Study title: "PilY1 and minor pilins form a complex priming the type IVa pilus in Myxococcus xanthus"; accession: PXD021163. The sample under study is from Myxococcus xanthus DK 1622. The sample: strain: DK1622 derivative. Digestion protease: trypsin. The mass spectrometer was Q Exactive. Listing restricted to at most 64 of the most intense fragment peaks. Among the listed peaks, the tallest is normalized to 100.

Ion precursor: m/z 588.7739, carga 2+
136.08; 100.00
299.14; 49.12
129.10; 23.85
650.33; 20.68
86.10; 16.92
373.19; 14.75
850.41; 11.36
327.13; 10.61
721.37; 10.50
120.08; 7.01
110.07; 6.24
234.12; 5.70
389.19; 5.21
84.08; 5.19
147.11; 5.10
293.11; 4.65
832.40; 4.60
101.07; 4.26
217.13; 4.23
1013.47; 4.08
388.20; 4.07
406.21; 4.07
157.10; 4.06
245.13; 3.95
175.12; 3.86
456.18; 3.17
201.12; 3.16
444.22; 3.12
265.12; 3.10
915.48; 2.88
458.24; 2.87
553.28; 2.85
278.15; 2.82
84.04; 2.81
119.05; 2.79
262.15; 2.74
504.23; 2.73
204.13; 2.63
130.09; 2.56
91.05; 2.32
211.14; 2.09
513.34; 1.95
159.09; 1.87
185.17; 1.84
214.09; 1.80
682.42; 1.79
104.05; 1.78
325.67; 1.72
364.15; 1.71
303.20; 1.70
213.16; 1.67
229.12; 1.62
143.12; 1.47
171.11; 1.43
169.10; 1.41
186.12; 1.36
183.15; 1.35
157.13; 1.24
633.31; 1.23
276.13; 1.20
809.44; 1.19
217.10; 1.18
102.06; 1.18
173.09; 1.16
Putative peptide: YYEAPFQMK, probability 0.99
Mods: none
Elemental formula: C56H77N11O15S
Theoretical neutral mass: 1175.5321 Da
Mass error: +0.9 ppm
Explained intensity: 80%
Bonds covered: 8 of 8
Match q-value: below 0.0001
Organism: Myxococcus xanthus
Precursor neutral mass: 1175.533 Da
Stretches of unproven order: none
Fragment matches:
136.08; 100.00 imm(Y)
299.14; 49.12 a2
129.10; 23.85 y1-H2O
650.33; 20.68 y5
86.10; 16.92 n/a
373.19; 14.75 internal PFQ
850.41; 11.36 y7
327.13; 10.61 b2
721.37; 10.50 y6
120.08; 7.01 imm(F)
110.07; 6.24 n/a
234.12; 5.70 n/a
389.19; 5.21 y3-NH3
84.08; 5.19 imm(K-NH3)
147.11; 5.10 y1
293.11; 4.65 internal YE
832.40; 4.60 y7-H2O
101.07; 4.26 imm(Q)
217.13; 4.23 internal PF-CO
1013.47; 4.08 y8
388.20; 4.07 y3-H2O
406.21; 4.07 y3
157.10; 4.06 n/a
245.13; 3.95 internal PF
175.12; 3.86 n/a
456.18; 3.17 b3
201.12; 3.16 n/a
444.22; 3.12 internal APFQ
265.12; 3.10 internal YE-CO
915.48; 2.88 n/a
458.24; 2.87 n/a
553.28; 2.85 y4
278.15; 2.82 y2
84.04; 2.81 imm(E-H2O)
119.05; 2.79 n/a
262.15; 2.74 n/a
504.23; 2.73 internal PFQM
204.13; 2.63 n/a
130.09; 2.56 y1-NH3
91.05; 2.32 n/a
211.14; 2.09 n/a
513.34; 1.95 n/a
159.09; 1.87 n/a
185.17; 1.84 n/a
214.09; 1.80 n/a
682.42; 1.79 n/a
104.05; 1.78 imm(M)
325.67; 1.72 y5 2+
364.15; 1.71 internal YEA
303.20; 1.70 n/a
213.16; 1.67 n/a
229.12; 1.62 n/a
143.12; 1.47 n/a
171.11; 1.43 n/a
169.10; 1.41 internal AP
186.12; 1.36 n/a
183.15; 1.35 n/a
157.13; 1.24 n/a
633.31; 1.23 y5-NH3
276.13; 1.20 internal FQ
809.44; 1.19 n/a
217.10; 1.18 n/a
102.06; 1.18 imm(E)
173.09; 1.16 n/a